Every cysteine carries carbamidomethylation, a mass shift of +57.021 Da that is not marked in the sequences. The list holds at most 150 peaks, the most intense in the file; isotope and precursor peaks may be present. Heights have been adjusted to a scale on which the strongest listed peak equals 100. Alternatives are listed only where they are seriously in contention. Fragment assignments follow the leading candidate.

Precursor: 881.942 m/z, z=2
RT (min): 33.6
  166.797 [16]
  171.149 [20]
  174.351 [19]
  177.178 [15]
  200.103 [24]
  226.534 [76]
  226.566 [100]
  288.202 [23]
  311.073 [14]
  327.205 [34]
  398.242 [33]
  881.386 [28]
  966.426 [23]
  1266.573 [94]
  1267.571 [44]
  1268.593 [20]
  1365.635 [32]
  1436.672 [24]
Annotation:
m/z 171.15: a2
m/z 200.10: int(QA)
m/z 288.20: y2
m/z 327.21: b3
m/z 398.24: b4
m/z 966.43: y8
m/z 1266.57: y12
m/z 1267.57: y12 isotope
m/z 1365.64: y13
m/z 1436.67: y14
Suggested sequence: VVQAVGGSVQSTCSDIR
How sure: 90%
Modifications: only the fixed ones; Calculated monoisotopic mass: 1761.8679 Da; Observed mass: 1761.869 Da; Stretches of unproven order: V1-Q3, G6-V9, Q10-D15, I16-R17

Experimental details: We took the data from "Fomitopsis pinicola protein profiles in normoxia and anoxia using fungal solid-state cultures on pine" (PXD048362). The biological source of the sample is Fomitopsis pinicola. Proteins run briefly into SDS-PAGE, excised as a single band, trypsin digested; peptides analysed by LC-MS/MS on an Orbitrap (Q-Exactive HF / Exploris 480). Proteins were digested with trypsin. Instrument | Orbitrap Exploris 480.